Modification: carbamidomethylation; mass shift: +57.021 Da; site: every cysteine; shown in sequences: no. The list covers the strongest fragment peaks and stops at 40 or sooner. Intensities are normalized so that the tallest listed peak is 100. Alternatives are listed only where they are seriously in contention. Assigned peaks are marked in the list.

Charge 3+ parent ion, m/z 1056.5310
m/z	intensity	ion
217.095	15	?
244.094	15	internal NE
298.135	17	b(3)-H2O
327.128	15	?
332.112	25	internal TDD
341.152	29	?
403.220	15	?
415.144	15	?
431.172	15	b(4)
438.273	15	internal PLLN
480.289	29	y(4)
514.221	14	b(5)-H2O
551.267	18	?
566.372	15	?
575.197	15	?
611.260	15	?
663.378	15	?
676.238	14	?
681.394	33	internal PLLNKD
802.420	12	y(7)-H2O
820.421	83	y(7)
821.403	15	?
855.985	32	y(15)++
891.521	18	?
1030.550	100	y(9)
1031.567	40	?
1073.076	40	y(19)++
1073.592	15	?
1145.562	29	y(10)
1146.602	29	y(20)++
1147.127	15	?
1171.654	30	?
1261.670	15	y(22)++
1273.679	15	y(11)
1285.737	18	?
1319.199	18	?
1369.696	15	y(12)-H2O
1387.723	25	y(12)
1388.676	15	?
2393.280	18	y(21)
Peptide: VTDDTNETFSSFLPLLNKDPLPQDFSVK [90%]
Modified residues: none
Theoretical neutral mass: 3166.5710 Da
Matched intensity: 61%
Backbone bonds with an ion: 12 of 27
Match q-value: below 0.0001
Measured neutral mass: 3166.571 Da

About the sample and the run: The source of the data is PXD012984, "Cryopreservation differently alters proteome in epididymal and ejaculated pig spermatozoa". The sample was sourced from Sus scrofa domesticus. Conditions of this sample: material: spermatozoa. Digestion was done with trypsin. Note that the instrument was TripleTOF 5600.